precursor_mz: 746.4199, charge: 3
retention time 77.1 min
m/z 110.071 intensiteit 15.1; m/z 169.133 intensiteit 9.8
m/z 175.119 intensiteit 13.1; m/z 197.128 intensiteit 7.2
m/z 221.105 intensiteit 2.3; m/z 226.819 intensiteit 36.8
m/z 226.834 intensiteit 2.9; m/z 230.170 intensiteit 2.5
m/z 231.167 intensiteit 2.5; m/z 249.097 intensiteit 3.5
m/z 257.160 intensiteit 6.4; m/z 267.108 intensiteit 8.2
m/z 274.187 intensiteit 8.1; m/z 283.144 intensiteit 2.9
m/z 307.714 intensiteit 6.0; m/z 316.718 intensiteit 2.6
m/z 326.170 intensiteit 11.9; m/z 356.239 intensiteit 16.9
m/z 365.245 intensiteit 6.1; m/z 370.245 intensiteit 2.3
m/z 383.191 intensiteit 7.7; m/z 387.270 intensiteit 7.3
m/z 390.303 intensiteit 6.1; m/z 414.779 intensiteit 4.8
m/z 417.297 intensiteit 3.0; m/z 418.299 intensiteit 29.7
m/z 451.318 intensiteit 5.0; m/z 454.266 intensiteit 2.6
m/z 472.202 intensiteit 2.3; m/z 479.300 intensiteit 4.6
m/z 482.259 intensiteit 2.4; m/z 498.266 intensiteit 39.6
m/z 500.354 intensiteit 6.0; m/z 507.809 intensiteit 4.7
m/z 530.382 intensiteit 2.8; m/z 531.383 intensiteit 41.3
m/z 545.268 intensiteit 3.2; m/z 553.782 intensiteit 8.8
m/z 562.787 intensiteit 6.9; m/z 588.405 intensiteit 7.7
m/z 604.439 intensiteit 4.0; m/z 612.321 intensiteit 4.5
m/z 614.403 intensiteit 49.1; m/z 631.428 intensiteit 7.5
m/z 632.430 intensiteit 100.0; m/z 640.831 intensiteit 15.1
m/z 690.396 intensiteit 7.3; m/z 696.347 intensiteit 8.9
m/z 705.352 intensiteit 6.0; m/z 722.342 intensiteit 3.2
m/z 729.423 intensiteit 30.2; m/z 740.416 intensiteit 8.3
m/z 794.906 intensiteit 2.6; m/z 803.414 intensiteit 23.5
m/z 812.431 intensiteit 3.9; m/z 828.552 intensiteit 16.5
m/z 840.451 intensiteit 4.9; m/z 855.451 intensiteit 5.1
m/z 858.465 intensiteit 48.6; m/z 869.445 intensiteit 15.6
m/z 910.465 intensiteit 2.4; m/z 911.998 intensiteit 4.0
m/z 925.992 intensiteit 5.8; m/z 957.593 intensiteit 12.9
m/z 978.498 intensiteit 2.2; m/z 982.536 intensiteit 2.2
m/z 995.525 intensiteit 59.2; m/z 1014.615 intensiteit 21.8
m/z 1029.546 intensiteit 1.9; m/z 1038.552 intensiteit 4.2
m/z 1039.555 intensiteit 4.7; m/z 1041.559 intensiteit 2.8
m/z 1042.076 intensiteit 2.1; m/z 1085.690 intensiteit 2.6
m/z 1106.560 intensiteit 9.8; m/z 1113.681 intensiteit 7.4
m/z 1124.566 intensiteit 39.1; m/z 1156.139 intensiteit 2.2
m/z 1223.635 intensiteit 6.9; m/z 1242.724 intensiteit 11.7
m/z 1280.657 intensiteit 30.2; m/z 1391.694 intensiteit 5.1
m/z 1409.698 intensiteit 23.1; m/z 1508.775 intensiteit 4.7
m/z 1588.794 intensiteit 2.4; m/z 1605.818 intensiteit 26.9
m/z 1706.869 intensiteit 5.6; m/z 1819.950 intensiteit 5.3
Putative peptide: [TMTpro]-LLTPVEGVEHEDNLIVR, probability 0.99
Elemental formula: C93[13C]7H166N24[15N]2O31
Mass error: -0.4 ppm
Share of listed intensity explained: 85%
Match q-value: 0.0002
Fragment annotation:
| m/z | ion |
|---|---|
| 110.071 | imm(H) |
| 169.133 | internal-PV-CO |
| 175.119 | y1 |
| 197.128 | internal-PV |
| 249.097 | internal-EH-H2O |
| 257.160 | y2-NH3 |
| 267.108 | internal-EH |
| 274.187 | y2 |
| 326.170 | internal-PVE |
| 370.245 | y3-NH3 |
| 383.191 | internal-PVEG |
| 387.270 | y3 |
| 390.303 | a1 |
| 418.299 | b1 |
| 472.202 | internal-EDNL |
| 482.259 | internal-PVEGV |
| 498.266 | y8²⁺ |
| 500.354 | y4 |
| 531.383 | b2 |
| 553.782 | y9-H2O²⁺ |
| 562.787 | y9²⁺ |
| 604.439 | a3 |
| 612.321 | y10²⁺ |
| 614.403 | y5 |
| 632.430 | b3 |
| 640.831 | y11²⁺ |
| 690.396 | b10²⁺ |
| 696.347 | y12-H2O²⁺ |
| 705.352 | y12²⁺ |
| 729.423 | y6 |
| 740.416 | precursor-H2O³⁺ |
| 794.906 | y14-NH3²⁺ |
| 803.414 | y14²⁺ |
| 812.431 | b12²⁺ |
| 828.552 | b5 |
| 840.451 | y7-H2O |
| 858.465 | y7 |
| 869.445 | b13²⁺ |
| 925.992 | b14²⁺ |
| 957.593 | b6 |
| 978.498 | y8-NH3 |
| 982.536 | b15²⁺ |
| 995.525 | y8 |
| 1014.615 | b7 |
| 1085.690 | a8 |
| 1106.560 | y9-H2O |
| 1113.681 | b8 |
| 1124.566 | y9 |
| 1223.635 | y10 |
| 1242.724 | b9 |
| 1280.657 | y11 |
| 1391.694 | y12-H2O |
| 1409.698 | y12 |
| 1508.775 | y13 |
| 1588.794 | y14-NH3 |
| 1605.818 | y14 |
| 1706.869 | y15 |
| 1819.950 | y16 |

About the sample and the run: Digestion protease: trypsin. Instrument: Orbitrap Fusion Lumos.